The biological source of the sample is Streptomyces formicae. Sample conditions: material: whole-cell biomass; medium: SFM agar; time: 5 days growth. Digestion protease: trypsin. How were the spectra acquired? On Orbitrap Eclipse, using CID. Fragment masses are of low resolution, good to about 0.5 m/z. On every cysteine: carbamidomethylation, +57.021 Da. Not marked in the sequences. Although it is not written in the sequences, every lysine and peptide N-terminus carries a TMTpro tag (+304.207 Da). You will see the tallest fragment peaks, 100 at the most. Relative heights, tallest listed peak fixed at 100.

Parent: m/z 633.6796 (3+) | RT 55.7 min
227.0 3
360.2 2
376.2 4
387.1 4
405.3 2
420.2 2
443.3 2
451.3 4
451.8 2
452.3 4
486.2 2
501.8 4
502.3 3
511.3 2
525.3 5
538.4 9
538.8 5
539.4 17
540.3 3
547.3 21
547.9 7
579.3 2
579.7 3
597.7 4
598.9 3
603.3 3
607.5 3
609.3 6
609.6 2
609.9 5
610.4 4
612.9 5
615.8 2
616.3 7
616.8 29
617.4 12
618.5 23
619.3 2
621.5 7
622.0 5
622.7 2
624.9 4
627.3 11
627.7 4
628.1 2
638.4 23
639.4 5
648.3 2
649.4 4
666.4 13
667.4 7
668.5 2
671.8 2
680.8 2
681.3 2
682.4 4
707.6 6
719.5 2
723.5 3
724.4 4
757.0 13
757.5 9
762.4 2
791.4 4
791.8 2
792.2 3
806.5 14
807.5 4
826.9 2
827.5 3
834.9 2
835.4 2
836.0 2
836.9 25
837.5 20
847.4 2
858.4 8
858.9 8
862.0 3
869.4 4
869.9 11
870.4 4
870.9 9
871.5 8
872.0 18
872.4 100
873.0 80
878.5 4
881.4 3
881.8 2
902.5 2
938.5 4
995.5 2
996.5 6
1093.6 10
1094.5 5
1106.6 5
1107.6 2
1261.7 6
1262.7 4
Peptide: AYVPAPGTRPVVCAH (secure)
Modified residues: only the fixed ones
Monoisotopic mass: 1898.0157 Da
Share of listed intensity explained: 37%
Cleavages seen: 9 of 14
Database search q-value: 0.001
Protein: S-adenosylhomocysteine deaminase, Methylthioadenosine deaminase (KY5_1475, A0A291Q4R5)
Residues: 188-202
Species: Streptomyces formicae
Precursor neutral mass: 1898.017 Da
Peptide ends: one end was not made by the enzyme
Interpreted peaks: 227.0 [y2], 387.1 [y3], 682.4 [y6], 996.5 [y9], 1093.6 [y10], 547.3 [y10++], 1261.7 [y12], 376.2 [b1], 539.4 [b2], 638.4 [b3], 806.5 [b5], 757.0 [b12++], 836.9 [b13++], 872.4 [b14++], 538.4 [y10-H2O++], 540.3 [b2 13C], 639.4 [b3 13C], 807.5 [b5 13C], 1094.5 [y10 13C], 1262.7 [y12 13C]